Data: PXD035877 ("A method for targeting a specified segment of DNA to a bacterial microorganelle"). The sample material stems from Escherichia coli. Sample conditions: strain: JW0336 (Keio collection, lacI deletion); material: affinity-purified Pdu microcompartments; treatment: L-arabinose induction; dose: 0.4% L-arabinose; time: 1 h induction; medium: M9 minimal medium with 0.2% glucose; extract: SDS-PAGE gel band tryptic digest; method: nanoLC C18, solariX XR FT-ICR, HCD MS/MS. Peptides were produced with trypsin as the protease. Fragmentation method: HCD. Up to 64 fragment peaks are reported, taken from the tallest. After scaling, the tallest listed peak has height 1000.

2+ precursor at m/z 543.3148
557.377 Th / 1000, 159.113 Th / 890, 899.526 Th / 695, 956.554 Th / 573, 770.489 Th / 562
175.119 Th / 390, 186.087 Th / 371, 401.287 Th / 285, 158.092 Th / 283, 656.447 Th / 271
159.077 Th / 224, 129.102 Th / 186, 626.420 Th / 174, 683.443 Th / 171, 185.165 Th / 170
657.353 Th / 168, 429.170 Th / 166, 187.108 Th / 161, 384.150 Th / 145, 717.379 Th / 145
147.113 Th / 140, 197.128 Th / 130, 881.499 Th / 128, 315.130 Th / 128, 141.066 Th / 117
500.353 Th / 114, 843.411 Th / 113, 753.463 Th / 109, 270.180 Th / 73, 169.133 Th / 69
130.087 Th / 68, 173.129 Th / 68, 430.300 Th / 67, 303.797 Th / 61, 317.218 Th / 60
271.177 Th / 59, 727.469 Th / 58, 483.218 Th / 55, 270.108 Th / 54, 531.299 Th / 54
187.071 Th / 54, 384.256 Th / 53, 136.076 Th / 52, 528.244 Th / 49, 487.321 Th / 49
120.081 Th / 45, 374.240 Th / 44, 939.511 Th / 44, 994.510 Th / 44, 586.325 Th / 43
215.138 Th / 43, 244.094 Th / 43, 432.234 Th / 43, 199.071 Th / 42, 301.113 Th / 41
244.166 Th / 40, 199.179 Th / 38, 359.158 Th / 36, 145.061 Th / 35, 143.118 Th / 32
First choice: SVD[+57.0215]TPVIGLK
Posterior probability: 0.90
Close rivals: none
Modifications: carbamidomethylation on D3
Theoretical neutral mass: 1084.6128 Da
Precursor mass error: +2.0 ppm
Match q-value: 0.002
Measured neutral mass: 1084.615 Da
Order not fixed by the main ion series: S1-V2, P5-V6, G8-L9
Marked peaks:
557.377 Th / 1000 <n/a>, 159.113 Th / 890 <a2>, 899.526 Th / 695 <y8>, 956.554 Th / 573 <n/a>, 770.489 Th / 562 <n/a>
175.119 Th / 390 <n/a>, 186.087 Th / 371 <n/a>, 401.287 Th / 285 <n/a>, 158.092 Th / 283 <n/a>, 656.447 Th / 271 <n/a>
159.077 Th / 224 <n/a>, 129.102 Th / 186 <y1-H2O>, 626.420 Th / 174 <y6>, 683.443 Th / 171 <n/a>, 185.165 Th / 170 <n/a>
657.353 Th / 168 <n/a>, 429.170 Th / 166 <n/a>, 187.108 Th / 161 <b2>, 384.150 Th / 145 <n/a>, 717.379 Th / 145 <n/a>
147.113 Th / 140 <y1>, 197.128 Th / 130 <n/a>, 881.499 Th / 128 <y8-H2O>, 315.130 Th / 128 <n/a>, 141.066 Th / 117 <n/a>
500.353 Th / 114 <n/a>, 843.411 Th / 113 <n/a>, 753.463 Th / 109 <n/a>, 270.180 Th / 73 <internal VIG>, 169.133 Th / 69 <n/a>
130.087 Th / 68 <y1-NH3>, 173.129 Th / 68 <n/a>, 430.300 Th / 67 <y4>, 303.797 Th / 61 <n/a>, 317.218 Th / 60 <y3>
271.177 Th / 59 <n/a>, 727.469 Th / 58 <y7>, 483.218 Th / 55 <n/a>, 270.108 Th / 54 <n/a>, 531.299 Th / 54 <n/a>
187.071 Th / 54 <n/a>, 384.256 Th / 53 <n/a>, 136.076 Th / 52 <n/a>, 528.244 Th / 49 <n/a>, 487.321 Th / 49 <n/a>
120.081 Th / 45 <n/a>, 374.240 Th / 44 <n/a>, 939.511 Th / 44 <b9>, 994.510 Th / 44 <n/a>, 586.325 Th / 43 <n/a>
215.138 Th / 43 <n/a>, 244.094 Th / 43 <n/a>, 432.234 Th / 43 <n/a>, 199.071 Th / 42 <n/a>, 301.113 Th / 41 <n/a>
244.166 Th / 40 <n/a>, 199.179 Th / 38 <n/a>, 359.158 Th / 36 <b3>, 145.061 Th / 35 <n/a>, 143.118 Th / 32 <n/a>